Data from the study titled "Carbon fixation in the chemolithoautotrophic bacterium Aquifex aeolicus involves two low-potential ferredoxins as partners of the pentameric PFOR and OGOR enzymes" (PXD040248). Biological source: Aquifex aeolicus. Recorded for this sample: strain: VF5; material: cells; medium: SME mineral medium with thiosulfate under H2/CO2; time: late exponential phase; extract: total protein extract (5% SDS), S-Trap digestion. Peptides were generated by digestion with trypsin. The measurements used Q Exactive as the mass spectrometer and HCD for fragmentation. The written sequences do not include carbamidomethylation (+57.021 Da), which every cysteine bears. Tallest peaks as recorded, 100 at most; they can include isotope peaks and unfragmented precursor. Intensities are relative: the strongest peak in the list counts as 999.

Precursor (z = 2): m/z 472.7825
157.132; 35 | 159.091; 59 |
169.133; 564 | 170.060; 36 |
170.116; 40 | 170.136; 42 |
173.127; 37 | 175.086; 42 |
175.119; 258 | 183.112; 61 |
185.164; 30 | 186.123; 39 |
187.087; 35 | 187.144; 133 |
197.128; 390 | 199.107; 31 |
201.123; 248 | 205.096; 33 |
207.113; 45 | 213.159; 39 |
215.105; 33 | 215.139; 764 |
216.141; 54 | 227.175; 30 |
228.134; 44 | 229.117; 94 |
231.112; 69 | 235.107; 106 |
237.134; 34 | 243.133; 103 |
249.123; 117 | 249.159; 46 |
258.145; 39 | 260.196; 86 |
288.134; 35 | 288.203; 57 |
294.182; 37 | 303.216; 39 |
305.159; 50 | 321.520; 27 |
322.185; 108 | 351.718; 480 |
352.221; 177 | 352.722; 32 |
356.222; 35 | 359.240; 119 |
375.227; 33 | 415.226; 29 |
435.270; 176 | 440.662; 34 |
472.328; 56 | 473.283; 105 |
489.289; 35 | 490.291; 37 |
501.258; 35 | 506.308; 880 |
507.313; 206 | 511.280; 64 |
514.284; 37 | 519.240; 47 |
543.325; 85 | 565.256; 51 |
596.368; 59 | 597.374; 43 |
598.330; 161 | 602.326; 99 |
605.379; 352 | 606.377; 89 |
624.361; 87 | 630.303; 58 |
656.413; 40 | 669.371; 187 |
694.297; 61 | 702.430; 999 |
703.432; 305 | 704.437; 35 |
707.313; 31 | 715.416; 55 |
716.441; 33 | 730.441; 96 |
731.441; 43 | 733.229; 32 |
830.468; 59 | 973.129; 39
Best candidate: EIPVFAIR
Match probability: 99%
Not ruled out: nothing close
Modifications: none | Formula: C45H73N11O11 | Theoretical neutral mass: 943.5491 Da | Cleavages seen: 6 of 7 | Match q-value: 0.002 | Protein: Adenosylhomocysteinase (ahcY, O67240) | Protein positions: 93-100 | Order not shown by the fragments: E1-I2
Identified fragments: internal PV-CO at 169.133; internal PV-CO 13C at 170.136; y1 at 175.119; internal PV at 197.128; a2 at 215.139; a2 13C at 216.141; b2 at 243.133; y2 at 288.203; y6++ at 351.718; y6++ 13C at 352.221; y6++ 13C2 at 352.722; y3 at 359.240; y4 at 506.308; y4 13C at 507.313; y5 at 605.379; y5 13C at 606.377; y6 at 702.430; y6 13C at 703.432; y6 13C2 at 704.437